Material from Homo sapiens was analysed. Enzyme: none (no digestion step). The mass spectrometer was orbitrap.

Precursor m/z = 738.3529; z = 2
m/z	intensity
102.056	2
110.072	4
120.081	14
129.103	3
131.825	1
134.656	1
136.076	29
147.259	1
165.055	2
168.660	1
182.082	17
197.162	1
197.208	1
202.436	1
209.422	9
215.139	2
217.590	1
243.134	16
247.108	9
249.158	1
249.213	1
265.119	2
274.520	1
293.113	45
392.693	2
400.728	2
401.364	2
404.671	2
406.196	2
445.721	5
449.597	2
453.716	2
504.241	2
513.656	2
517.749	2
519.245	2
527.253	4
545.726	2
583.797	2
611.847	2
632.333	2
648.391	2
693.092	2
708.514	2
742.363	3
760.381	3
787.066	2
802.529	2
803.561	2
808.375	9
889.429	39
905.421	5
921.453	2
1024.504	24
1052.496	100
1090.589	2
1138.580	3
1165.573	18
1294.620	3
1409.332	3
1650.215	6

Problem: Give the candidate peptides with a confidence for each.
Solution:
* FPHHLQEYIEY (99%)

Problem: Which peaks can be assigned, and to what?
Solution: {"182.082": "y_1", "519.245": "b_4", "632.333": "b_5", "760.381": "b_6", "889.429": "b_7", "1052.496": "b_8", "1165.573": "b_9", "1294.620": "b_10", "293.113": "y_2-18", "406.196": "y_3-18", "517.749": "b_8-18^2+", "1024.504": "a_8", "215.139": "internal IE-28", "243.134": "internal IE", "742.363": "internal PHHLQE", "102.056": "immonium E", "110.072": "immonium H", "120.081": "immonium F", "136.076": "immonium Y"}

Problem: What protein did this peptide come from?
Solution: CCR4-NOT transcription complex subunit 1 (CNOT1, A5YKK6), residues 984 to 994.